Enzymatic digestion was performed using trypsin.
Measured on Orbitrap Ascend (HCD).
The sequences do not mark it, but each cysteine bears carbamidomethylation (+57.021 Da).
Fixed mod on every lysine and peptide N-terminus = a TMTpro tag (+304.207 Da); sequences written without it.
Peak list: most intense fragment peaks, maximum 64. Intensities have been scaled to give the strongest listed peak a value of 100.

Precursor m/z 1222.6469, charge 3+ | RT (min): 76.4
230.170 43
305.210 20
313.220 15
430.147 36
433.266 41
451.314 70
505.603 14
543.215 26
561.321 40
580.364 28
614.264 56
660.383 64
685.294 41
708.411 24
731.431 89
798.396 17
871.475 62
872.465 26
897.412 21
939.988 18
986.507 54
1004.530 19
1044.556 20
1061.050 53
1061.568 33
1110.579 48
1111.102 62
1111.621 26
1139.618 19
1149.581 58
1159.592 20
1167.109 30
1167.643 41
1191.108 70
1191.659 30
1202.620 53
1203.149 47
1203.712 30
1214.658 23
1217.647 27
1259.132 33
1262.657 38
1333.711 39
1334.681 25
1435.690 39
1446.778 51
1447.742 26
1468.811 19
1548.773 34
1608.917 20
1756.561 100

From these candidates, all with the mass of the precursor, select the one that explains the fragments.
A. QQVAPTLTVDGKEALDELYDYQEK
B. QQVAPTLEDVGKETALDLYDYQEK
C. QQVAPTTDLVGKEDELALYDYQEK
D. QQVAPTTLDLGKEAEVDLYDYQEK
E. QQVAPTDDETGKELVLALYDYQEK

E. Matching the b and y ions to the spectrum gives 10 for A, 10 for B, 12 for C, 10 for D and 17 for E.

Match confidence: high, 99%
Identified fragments:
ion	m/z
tag ion	305.21
b1	433.27
y1	451.31
b2	561.32
y2	580.36
b3	660.38
y3	708.41
b4	731.43
y4	871.48
b12^2	939.99
y5	986.51
b13^2	1004.53
b7	1044.56
b14^2	1061.05
b15^2	1110.58
y6	1149.58
b8	1159.59
y7	1262.66
y8	1333.71
y9	1446.78